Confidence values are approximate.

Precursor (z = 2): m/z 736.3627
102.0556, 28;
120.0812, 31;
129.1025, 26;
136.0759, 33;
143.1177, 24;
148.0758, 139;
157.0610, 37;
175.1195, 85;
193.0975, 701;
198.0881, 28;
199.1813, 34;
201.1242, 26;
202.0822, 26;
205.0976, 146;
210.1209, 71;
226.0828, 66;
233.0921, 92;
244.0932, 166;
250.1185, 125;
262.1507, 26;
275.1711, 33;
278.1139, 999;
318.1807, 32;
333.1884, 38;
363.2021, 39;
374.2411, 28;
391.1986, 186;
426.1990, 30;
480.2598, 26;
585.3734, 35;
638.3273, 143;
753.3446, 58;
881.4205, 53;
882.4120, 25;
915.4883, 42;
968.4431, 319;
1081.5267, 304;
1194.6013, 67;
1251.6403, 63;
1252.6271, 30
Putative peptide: (+57.02)-YGILSQDSAFASR (85%)
Modifications: carbamidomethylation on the N-terminus
Chemical formula: C64H98N18O22
Theoretical neutral mass: 1470.7103 Da
Error: +0.4 ppm
Explained intensity: 78%
Bond coverage: 11 of 12
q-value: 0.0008
Protein: Porin (H16_A3402, Q0K6A1)
Taxon: Cupriavidus necator
Observed mass: 1470.711 Da
Order not fixed by the main ion series: S8-A9
Matched peaks: 175.12 y1 | 262.15 y2 | 333.19 y3 | 480.26 y4 | 638.33 y6 | 753.34 y7 | 881.42 y8 | 968.44 y9 | 1081.53 y10 | 1194.60 y11 | 1251.64 y12 | 278.11 b2 | 391.20 b3 | 193.10 a1 | 250.12 a2 | 363.20 a3 | 201.12 internal-LS | 244.09 internal-QD | 120.08 F immonium | 136.08 Y immonium

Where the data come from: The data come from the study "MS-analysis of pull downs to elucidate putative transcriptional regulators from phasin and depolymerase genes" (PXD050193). The sample under study is from Cupriavidus necator H16. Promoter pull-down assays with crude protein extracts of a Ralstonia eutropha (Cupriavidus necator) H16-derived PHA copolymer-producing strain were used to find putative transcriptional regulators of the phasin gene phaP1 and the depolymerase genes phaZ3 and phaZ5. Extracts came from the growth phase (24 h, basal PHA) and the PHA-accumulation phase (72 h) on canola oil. Sample conditions: strain: Re2058/pCB113 (derived from H16); material: promoter pull-down eluate from crude protein extract; medium: mineral salts medium with canola oil and urea; treatment: promoter DNA pull-down. The digesting enzyme was trypsin. MS/MS acquired on Q Exactive HF. Fragments with a clear isotope pattern were recalculated as singly charged ions.